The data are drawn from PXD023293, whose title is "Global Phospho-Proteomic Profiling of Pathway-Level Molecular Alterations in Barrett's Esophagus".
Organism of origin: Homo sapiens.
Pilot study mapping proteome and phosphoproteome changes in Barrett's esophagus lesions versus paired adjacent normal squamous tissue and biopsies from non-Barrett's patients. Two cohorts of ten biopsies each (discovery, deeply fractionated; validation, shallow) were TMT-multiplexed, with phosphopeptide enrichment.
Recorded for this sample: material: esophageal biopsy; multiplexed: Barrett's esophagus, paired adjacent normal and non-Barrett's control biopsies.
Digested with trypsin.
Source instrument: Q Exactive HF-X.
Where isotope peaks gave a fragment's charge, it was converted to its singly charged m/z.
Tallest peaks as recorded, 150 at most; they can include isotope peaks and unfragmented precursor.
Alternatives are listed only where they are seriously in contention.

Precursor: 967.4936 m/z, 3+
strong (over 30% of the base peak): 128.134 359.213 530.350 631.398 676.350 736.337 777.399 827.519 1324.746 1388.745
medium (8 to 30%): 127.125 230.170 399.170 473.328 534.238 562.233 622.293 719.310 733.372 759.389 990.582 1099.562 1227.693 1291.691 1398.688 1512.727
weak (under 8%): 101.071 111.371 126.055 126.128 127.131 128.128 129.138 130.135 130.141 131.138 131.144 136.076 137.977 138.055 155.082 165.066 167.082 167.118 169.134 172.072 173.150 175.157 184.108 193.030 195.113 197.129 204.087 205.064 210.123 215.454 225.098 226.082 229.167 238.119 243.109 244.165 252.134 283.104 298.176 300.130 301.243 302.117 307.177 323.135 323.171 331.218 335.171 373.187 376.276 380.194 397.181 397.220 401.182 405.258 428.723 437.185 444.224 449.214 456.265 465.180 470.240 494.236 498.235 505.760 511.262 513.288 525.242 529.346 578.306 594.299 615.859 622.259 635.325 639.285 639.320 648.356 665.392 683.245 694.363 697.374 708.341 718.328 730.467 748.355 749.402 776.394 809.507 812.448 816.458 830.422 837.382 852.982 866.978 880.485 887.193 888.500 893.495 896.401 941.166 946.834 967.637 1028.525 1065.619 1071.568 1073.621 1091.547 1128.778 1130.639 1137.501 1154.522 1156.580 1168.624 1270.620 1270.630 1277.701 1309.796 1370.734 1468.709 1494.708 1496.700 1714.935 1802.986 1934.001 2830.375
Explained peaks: 376.276: y1 +K[+229.1629]; 473.328: y2 +P; 530.350: y3 +G; 631.398: y4 +T; 730.467: y5 +V; 827.519: y6 +P; 990.582: y7 +Y; 1291.691: y10 +PGM[+15.9949]; 1388.745: y11 +P; 359.213: b1 +[+229.1629]-E; 456.265: b2 +P; 513.288: b3 +G; 676.350: b4 +Y; 777.399: b5 +T; 1028.525: b8 +PPG; 1099.562: b9 +A; 1156.580: b10 +G; 1270.630: b11 +N; 1398.688: b12 +Q; 1512.727: b13 +N; 809.507: y6-H2O; 405.258: y6-H2O++; 1073.621: y8-CH4SO; 1130.639: y9-CH4SO; 1227.693: y10-CH4SO; 1324.746: y11-CH4SO; 1370.734: y11-H2O; 759.389: b5-H2O; 1494.708: b13-H2O; 331.218: a1; 648.356: a4; 749.402: a5; 1071.568: a9; 155.082: internal PG; 167.118: internal PP-CO; 169.134: internal PV-CO; 172.072: internal GN; 195.113: internal PP; 197.129: internal PV; 205.064: internal GM[+15.9949]; 243.109: internal NQ; 252.134: internal PPG; 298.176: internal PVT; 300.130: internal GNQ; 302.117: internal PGM[+15.9949]; 323.171: internal PPGA; 380.194: internal PPGAG; 397.181: internal PGAGN; 399.170: internal PPGM[+15.9949]; 465.180: internal PGM[+15.9949]Y; 494.236: internal PPGAGN; 525.242: internal PGAGNQ; 562.233: internal PPGM[+15.9949]Y; 101.071: imm(Q); 136.076: imm(Y); 230.170: tag ion; 126.128: reporter ion; 127.125: reporter ion; 127.131: reporter ion; 128.128: reporter ion; 128.134: reporter ion; 129.138: reporter ion; 130.135: reporter ion; 130.141: reporter ion; 131.138: reporter ion; 131.144: reporter ion
Plausible peptides:
1. [+229.1629]-EPGYTPPGAGNQNPPGM[+15.9949]YPVTGPK[+229.1629] [near certain]
Calculated monoisotopic mass: 2899.4580 Da
Intensity explained: 78%
Backbone bonds with an ion: 19 of 23
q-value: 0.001
Protein: Lipoma-preferred partner (LPP, Q93052)
Organism: Homo sapiens
Measured neutral mass: 2899.459 Da
Residues whose order the peaks leave open: P6-G8, P15-M17